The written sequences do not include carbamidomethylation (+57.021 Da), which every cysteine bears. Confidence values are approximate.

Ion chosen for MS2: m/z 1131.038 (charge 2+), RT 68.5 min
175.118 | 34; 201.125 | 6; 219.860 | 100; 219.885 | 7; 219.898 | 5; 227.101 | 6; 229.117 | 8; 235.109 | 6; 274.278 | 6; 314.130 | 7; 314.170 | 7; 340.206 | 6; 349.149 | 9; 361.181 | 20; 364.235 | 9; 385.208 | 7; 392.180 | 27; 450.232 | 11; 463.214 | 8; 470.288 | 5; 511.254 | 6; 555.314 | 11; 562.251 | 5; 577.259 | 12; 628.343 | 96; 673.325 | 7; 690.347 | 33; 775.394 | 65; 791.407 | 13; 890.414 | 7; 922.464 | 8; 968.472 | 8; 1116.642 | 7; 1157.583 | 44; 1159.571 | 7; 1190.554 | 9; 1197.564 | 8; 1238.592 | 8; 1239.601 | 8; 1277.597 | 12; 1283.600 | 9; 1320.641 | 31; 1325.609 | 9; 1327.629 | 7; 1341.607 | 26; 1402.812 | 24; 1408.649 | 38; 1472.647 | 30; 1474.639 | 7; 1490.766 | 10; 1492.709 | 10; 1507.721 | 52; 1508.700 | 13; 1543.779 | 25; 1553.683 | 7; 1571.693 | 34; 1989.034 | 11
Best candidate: DLYANIVMSGGTTM(+15.99)YPGIADR (confidence 70%); alternatively DLYANIVM(+15.99)SGGTTMYPGIADR (confidence 25%)
Annotated peaks (best match):
| m/z | ion |
|---|---|
| 175.118 | y1 |
| 361.181 | y3 |
| 628.343 | y6 |
| 791.407 | y7 |
| 1197.564 | y11 |
| 1341.607 | y13 |
| 1472.647 | y14 |
| 1571.693 | y15 |
| 229.117 | b2 |
| 392.180 | b3 |
| 463.214 | b4 |
| 577.259 | b5 |
| 690.347 | b6 |
| 562.251 | y10-NH3++ |
| 1408.649 | y14-CH4SO |
| 1507.721 | y15-CH4SO |
| 1553.683 | y15-H2O |
| 673.325 | b6-NH3 |
| 201.125 | a2 |
| 349.149 | internal YAN |

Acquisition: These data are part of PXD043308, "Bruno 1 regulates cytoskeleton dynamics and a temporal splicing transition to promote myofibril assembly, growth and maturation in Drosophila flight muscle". Organism of origin: Drosophila melanogaster. For digestion, trypsin was used. How were the spectra acquired? On Q Exactive HF, using HCD.